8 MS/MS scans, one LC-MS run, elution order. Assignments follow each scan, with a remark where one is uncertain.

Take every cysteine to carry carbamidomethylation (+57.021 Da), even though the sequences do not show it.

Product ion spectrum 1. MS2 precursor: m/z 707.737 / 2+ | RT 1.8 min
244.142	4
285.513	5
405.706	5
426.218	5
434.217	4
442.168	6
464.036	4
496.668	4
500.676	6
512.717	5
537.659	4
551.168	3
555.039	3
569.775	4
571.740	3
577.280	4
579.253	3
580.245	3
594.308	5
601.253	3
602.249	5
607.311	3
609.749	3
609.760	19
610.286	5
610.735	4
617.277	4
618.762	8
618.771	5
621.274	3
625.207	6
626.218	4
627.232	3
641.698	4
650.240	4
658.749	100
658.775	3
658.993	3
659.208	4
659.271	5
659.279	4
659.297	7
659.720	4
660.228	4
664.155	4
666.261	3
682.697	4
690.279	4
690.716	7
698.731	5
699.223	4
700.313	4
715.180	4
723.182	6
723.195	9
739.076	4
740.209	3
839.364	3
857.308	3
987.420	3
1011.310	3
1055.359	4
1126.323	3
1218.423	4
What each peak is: y3 at 426.218, y5 at 594.308, b2 at 244.142, b8 at 1126.323, y5-NH3 at 577.280, b5-H3PO4 at 723.195, prec-H3PO4 2+ at 658.749, prec-H2O 2+ at 698.731, prec-NH3 2+ at 699.223
Top candidate: SRS[+79.9663]Y[+79.9663]S[+79.9663]PAHNR (15%) or S[+79.9663]RSY[+79.9663]S[+79.9663]PAHNR (10%)
The site of the modification is ambiguous.

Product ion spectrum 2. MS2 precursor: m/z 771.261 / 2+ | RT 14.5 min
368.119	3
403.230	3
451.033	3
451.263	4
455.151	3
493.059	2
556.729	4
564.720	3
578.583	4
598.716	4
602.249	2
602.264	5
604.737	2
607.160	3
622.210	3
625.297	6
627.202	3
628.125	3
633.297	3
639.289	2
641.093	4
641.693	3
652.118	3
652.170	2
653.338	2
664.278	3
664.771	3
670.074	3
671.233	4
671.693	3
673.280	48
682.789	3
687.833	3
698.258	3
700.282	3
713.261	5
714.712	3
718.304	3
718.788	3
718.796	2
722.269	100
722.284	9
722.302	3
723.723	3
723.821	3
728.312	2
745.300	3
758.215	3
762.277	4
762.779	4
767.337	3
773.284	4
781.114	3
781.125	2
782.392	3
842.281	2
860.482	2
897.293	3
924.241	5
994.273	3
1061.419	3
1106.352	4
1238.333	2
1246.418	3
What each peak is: y8 at 924.241, y12 2+ at 714.712, b4 at 451.263, b7 at 842.281, b11 at 1238.333, y6-H3PO4 at 602.249, y10-H3PO4 at 1106.352, y11-H3PO4 2+ at 622.210, prec-H3PO4 2+ at 722.269
Top candidate: ISHLS[+79.9663]GS[+79.9663]GS[+79.9663]GDER (70%)

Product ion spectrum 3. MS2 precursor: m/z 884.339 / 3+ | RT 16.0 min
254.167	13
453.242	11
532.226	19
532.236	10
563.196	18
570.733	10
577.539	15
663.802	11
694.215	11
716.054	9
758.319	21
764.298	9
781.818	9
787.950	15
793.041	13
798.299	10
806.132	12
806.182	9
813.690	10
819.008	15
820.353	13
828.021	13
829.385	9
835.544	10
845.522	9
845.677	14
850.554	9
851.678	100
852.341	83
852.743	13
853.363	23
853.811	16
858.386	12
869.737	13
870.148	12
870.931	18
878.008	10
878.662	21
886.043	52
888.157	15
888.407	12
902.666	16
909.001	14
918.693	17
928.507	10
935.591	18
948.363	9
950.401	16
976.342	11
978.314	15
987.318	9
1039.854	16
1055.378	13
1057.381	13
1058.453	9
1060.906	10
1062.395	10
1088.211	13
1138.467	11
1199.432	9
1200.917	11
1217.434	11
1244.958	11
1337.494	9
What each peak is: y9 2+ at 570.733, y12 2+ at 764.298, y19 2+ at 1199.432, b4 at 532.226, b6 at 758.319, b16 2+ at 1039.854, b19 2+ at 1217.434, b17-H3PO4 2+ at 1055.378, prec-H3PO4 3+ at 851.678, prec-NH3 3+ at 878.662
Top candidate: RPPT[+79.9663]PEAQS[+79.9663]EEERS[+79.9663]DEEPEAK (60%)

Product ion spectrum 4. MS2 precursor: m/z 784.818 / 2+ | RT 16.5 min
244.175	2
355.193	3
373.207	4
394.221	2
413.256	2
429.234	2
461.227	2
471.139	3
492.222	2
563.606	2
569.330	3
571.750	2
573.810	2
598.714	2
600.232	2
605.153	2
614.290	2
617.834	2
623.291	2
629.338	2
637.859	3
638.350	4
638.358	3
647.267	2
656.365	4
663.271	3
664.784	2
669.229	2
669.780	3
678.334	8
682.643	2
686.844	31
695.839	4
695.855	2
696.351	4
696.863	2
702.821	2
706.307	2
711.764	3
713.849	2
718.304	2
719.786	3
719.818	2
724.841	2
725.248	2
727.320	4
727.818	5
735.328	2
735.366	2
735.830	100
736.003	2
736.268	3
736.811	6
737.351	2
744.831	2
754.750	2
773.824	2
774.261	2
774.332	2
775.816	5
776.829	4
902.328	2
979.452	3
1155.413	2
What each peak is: y3 at 373.207, y5 at 569.330, y8 at 979.452, b9 2+ at 598.714, b11 2+ at 711.764, y3-H2O at 355.193, y6-H3PO4 at 638.350, y6-H2O at 718.304, b6-H3PO4 at 735.328, b7-H3PO4 at 902.328, prec-H3PO4 2+ at 735.830, prec-H2O 2+ at 775.816
Top candidate: S[+79.9663]RS[+79.9663]VSRS[+79.9663]PVPEK (40%) or S[+79.9663]RSVS[+79.9663]RS[+79.9663]PVPEK (10%)
The site of the modification is ambiguous.

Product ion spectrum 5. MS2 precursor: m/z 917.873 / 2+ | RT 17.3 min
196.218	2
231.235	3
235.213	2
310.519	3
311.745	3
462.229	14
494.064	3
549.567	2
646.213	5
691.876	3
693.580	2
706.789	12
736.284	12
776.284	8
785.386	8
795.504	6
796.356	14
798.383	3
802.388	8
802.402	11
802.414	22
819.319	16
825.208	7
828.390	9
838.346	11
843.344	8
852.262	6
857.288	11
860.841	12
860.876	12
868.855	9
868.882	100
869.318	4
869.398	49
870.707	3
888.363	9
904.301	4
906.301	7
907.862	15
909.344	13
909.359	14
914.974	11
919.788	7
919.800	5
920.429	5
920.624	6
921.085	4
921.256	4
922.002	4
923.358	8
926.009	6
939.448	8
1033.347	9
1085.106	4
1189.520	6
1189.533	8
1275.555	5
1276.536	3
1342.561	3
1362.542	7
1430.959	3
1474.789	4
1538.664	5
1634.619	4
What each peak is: y4 at 462.229, y7 at 802.402, y10 at 1189.533, y13 at 1634.619, b5 at 646.213, b7 at 904.301, b8 at 1033.347, y7-NH3 at 785.386, prec-H3PO4 2+ at 868.882, prec-NH3 2+ at 909.359
Top candidate: TVY[+79.9663]SDEEEPKDESAR (25%) or TVYS[+79.9663]DEEEPKDESAR (15%)
The site of the modification is ambiguous.

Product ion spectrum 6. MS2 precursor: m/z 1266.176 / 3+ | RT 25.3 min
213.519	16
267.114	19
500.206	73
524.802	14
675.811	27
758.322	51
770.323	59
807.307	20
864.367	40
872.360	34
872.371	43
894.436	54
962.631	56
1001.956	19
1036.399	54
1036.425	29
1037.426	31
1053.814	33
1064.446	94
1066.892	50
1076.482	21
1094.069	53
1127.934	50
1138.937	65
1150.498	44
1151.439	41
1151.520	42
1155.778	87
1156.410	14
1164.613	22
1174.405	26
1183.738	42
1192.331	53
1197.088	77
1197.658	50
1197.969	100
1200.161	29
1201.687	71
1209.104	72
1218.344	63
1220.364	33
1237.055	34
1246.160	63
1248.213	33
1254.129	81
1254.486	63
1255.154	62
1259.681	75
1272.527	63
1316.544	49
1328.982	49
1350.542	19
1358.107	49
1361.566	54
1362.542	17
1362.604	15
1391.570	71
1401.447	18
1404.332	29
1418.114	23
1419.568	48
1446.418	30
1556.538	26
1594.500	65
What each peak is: y8 at 1036.399, b25 2+ at 1316.544
Top candidate: MPVQPPSKDTEEMEAEGDSAAEMNGEEEESEEER (35%) or EEGEEAINSGQQEPQQEESCQTAAEGDNWCEQK picked at isotope +1 (10%)
Another sequence also explains some of the peaks.

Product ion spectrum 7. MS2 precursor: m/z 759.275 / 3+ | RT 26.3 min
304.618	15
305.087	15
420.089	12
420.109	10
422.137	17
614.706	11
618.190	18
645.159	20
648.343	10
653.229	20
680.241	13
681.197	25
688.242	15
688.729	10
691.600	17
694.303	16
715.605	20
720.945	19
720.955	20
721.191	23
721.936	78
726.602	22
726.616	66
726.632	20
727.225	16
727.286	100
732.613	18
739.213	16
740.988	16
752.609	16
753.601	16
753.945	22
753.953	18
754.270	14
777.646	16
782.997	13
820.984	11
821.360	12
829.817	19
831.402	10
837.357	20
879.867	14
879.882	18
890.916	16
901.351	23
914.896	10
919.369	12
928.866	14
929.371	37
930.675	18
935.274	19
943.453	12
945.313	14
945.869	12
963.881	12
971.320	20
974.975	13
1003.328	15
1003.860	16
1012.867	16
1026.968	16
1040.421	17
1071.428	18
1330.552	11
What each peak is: y8 2+ at 614.706, y9 2+ at 688.242, y12 2+ at 829.817, y14 2+ at 928.866, b3 at 420.089, b5 at 618.190, b8 at 901.351, y14-H3PO4 2+ at 879.882, y15-NH3 2+ at 1003.860, prec-H3PO4 3+ at 726.616, prec-NH3 3+ at 753.601
Top candidate: DHS[+79.9663]PTPSVFNS[+79.9663]DEERY[+79.9663]R (40%)

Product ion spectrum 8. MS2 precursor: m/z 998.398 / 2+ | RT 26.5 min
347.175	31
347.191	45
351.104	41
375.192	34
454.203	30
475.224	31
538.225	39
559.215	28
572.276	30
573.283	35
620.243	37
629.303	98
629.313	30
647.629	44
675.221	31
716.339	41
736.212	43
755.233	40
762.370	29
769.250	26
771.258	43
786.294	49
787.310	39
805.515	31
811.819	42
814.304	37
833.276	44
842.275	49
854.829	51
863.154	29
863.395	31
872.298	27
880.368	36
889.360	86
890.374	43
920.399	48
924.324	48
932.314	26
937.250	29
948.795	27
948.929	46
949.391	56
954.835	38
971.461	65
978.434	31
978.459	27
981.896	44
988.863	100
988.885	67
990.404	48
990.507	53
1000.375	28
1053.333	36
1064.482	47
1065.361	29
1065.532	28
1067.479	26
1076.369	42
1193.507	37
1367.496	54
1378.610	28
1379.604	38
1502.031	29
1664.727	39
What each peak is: y4 at 475.224, y5 at 572.276, y6 at 629.303, y7 at 716.339, y8 at 863.395, y11 at 1064.482, y12 at 1193.507, y14 at 1378.610, y17 2+ at 889.360, b6 at 675.221, b8 at 932.314, b10 at 1076.369, b13 at 1367.496, y17-H2O 2+ at 880.368, y14 iso1 at 1379.604
Top candidate: SMGVY[+79.9663]GQESGGFSGPGENR (90%) or S[+79.9663]MGVYGQESGGFSGPGENR (10%)
The site of the modification is ambiguous.
Source protein: RNA-binding protein EWS (EWSR1, Q01844)
Location: 274-292

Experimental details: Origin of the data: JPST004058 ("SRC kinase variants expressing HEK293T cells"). In terms of species, the sample is from Homo sapiens. Recorded for this sample: strain: HEK293T; material: cell lysate; extract: TiO2 phosphopeptide enrichment. The digest was prepared with trypsin.